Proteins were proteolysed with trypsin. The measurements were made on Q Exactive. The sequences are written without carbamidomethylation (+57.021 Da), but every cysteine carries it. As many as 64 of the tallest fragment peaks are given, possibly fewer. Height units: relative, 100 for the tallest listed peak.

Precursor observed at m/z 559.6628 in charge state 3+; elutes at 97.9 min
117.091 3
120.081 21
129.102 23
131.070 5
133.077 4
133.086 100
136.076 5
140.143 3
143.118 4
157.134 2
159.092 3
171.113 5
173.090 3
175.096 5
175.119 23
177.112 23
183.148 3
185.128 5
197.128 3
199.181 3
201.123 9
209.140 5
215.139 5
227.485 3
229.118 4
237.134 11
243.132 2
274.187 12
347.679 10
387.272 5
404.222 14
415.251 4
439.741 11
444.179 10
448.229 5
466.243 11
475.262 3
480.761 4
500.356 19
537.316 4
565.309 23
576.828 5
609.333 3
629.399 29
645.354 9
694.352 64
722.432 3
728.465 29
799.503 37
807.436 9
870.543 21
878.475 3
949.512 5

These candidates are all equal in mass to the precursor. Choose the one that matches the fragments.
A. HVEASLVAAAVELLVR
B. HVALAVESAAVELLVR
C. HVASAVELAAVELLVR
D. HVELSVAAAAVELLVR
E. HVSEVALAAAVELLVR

(C)
b and y ion matches: 15 for A, 15 for B, 19 for C, 15 for D and 15 for E.

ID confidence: very strong, 99%
Interpreted peaks:
mz,ion
175.12,y1
274.19,y2
387.27,y3
500.36,y4
629.40,y5
728.47,y6
799.50,y7
870.54,y8
237.13,b2
466.24,b5
565.31,b6
694.35,b7
347.68,b7 2+
807.44,b8
404.22,b8 2+
878.48,b9
439.74,b9 2+
949.51,b10
475.26,b10 2+
448.23,b5-H2O
209.14,a2
537.32,a6
143.12,internal-VA-CO
157.13,internal-LA-CO
171.11,internal-VA
185.13,internal-LA
201.12,internal-VE-CO
215.14,internal-EL-CO
229.12,internal-VE
243.13,internal-EL